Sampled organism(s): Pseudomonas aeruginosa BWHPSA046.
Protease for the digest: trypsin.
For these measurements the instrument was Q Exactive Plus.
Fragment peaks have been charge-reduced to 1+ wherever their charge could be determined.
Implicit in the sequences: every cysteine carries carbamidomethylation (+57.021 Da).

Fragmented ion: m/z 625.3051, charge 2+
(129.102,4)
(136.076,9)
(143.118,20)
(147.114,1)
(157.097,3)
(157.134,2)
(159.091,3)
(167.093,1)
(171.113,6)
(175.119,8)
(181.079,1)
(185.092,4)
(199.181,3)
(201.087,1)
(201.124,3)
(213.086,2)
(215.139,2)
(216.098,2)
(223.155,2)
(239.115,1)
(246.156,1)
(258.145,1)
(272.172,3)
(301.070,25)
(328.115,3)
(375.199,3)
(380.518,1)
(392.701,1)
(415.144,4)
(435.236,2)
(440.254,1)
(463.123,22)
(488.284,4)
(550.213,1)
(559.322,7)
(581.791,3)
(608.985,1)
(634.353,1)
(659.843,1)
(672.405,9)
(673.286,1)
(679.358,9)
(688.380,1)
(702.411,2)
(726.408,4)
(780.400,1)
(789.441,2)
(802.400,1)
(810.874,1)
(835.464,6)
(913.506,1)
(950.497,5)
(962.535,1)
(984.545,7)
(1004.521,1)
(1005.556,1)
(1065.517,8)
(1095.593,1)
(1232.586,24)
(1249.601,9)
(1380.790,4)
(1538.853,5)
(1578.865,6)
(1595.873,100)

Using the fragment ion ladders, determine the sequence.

Precursor neutral mass is 1248.596 Da (m/z 625.3051, charge state 2+).

y fragments, read from the C-terminus, starting with one water and one proton (19.018):
y1 175.119: +156.101 = R
y3 375.199: +200.080 = a gap (could be A + E, in either order)
y4 488.284: +113.085 = L/I
y5 559.322: +71.038 = A
y6 672.405: +113.083 = L/I
y7 835.464: +163.059 = Y
y8 950.497: +115.033 = D
y9 1065.517: +115.020 = D
Delta (MH+ - last y): 184.09 = a gap (could be P + S, in either order)

b series | from N-terminus | start H+ (1.007):
b2 185.092: +184.085 = a gap (could be P + S, in either order)
b4 415.144: +230.052 = a gap consistent with D + D

From these steps alone: <184.085>DDYLAL<200.080>R. Leu and Ile weigh the same, so both are written L.

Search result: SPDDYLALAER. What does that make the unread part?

SP accounts for the 184.085 gap (calc. 184.085).
AE accounts for the 200.080 gap (calc. 200.080).
Peptide mass: 1248.599 Da (calculated).

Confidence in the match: 99%
What each peak is:
175.119 → y1
375.199 → y3
488.284 → y4
559.322 → y5
672.405 → y6
835.464 → y7
950.497 → y8
1065.517 → y9
581.791 → y10++
185.092 → b2
415.144 → b4
673.286 → b6-H2O
157.097 → a2
1249.601 → prec
136.076 → imm(Y)